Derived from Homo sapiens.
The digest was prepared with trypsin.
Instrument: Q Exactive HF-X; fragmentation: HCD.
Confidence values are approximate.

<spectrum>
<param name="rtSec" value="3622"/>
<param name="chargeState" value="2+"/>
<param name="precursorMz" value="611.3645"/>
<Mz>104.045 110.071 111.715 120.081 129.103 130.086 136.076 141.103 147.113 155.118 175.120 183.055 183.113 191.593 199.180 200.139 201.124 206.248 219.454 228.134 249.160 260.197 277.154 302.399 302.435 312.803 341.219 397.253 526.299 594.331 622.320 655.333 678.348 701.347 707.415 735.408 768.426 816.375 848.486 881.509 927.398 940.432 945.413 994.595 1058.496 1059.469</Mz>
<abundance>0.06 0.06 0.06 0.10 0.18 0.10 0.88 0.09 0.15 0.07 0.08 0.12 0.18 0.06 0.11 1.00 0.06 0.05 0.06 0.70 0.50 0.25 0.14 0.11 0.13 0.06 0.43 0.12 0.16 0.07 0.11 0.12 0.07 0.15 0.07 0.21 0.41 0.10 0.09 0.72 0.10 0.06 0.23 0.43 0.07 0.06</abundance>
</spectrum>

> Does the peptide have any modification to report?
None to report.

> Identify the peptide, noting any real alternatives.
NLIILEEHLK - very strong, 99%

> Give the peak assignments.
| m/z | ion |
|---|---|
| 110.071 | immonium H |
| 129.103 | y1-H2O |
| 130.086 | y1-NH3 |
| 147.113 | y1 |
| 200.139 | a2 |
| 228.134 | b2 |
| 260.197 | y2 |
| 341.219 | b3 |
| 397.253 | y3 |
| 526.299 | y4 |
| 768.426 | y6 |
| 881.509 | y7 |
| 994.595 | y8 |

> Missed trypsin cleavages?
It has none.

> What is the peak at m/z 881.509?
What appears at m/z 881.509 is y7, namely the last 7 residues (ILEEHLK), charge 1+.

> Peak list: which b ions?
b2 and b3.

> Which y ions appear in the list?
y1, y2, y3, y4, y6, y7 and y8.